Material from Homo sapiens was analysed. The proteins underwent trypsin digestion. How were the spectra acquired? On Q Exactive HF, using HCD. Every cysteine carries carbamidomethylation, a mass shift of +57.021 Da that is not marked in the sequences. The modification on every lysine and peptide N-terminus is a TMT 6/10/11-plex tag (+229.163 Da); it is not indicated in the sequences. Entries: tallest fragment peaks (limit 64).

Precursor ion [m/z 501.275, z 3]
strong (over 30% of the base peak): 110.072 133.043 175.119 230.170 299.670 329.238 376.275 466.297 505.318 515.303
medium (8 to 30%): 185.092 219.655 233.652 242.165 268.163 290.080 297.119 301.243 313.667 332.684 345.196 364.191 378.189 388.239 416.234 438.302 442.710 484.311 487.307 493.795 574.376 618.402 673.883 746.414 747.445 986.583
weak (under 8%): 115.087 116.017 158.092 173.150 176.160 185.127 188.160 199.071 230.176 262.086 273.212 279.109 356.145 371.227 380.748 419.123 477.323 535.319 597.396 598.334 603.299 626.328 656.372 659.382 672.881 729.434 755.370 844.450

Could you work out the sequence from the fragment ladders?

Charge 3+ and m/z 501.275 put the neutral mass of the precursor at 1500.803 Da.

Start at 19.018 (water plus a proton) and follow the y series from the C-terminus:
y1 376.275: +357.257 = K(+229.16)
y2 505.318: +129.043 = E
y3 618.402: +113.084 = L/I
y4 747.445: +129.043 = E
The whole peptide (MH+) lies 754.37 above the last y ion, matching a gap, left open

The b ladder begins at 1.007 (a proton) and is read from the N-terminus:
b1 329.238: +328.231 = V with the terminal +229.16
b2 466.297: +137.059 = H
b3 626.328: +160.031 = C(+57.02)
b4 755.370: +129.042 = E

The match is the peptide VHCEELEK. Its calculated mass is 1500.801 Da. The steps do not tell L from I, so the letters chosen there are not shown by the ladders.

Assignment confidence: almost certain
Annotation:
110.072,Imm-H
133.043,Imm-C(cam)
230.170,cleaved tag
233.652,b2^2
262.086,int. CE-28
290.080,int. CE
301.243,a1
313.667,b3^2
329.238,b1
376.275,y1
378.189,b4^2
419.123,int. CEE
438.302,a2
442.710,b5^2
466.297,b2
487.307,y2-18
505.318,y2
598.334,a3
618.402,y3
626.328,b3
729.434,y4-18
747.445,y4
755.370,b4